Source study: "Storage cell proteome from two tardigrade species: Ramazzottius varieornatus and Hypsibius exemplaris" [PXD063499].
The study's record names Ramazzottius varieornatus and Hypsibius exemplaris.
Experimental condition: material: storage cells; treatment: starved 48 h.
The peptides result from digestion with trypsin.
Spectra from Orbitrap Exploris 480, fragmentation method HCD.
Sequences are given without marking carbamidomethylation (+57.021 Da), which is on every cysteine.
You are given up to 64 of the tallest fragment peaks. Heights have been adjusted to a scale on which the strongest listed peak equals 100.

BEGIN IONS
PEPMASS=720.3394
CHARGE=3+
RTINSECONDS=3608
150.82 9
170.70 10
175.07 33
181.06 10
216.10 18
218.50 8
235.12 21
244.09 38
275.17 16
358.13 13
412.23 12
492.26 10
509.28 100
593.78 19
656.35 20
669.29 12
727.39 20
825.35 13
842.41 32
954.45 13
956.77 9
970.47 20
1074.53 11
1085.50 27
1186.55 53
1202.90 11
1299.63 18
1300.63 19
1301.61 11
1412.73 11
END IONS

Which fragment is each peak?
{"275.17": "y(2) +QK", "412.23": "y(3) +H", "509.28": "y(4) +P", "656.35": "y(5) +F", "727.39": "y(6) +A", "842.41": "y(7) +D", "970.47": "y(8) +Q", "1085.50": "y(9) +D", "1186.55": "y(10) +T", "593.78": "y(10)^2+", "1299.63": "y(11) +L", "1412.73": "y(12) +L", "175.07": "b(2) +SS", "492.26": "y(4)-NH3", "244.09": "b(3)-H2O", "216.10": "internal SQ", "235.12": "internal PH", "358.13": "internal QND", "1300.63": "y(11) 13C"}

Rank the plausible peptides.
SSSQNDQLLTDQDAFPHQK - confident, 99%

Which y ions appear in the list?
y2, y3, y4, y5, y6, y7, y8, y9, y10, y11 and y12.

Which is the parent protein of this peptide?
PPM-type phosphatase domain-containing protein (RvY_17931-1, A0A1D1W5V6, Ramazzottius varieornatus), residues 645 to 663.

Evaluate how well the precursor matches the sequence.
Theoretical m/z 720.3382; mass error +1.7 ppm.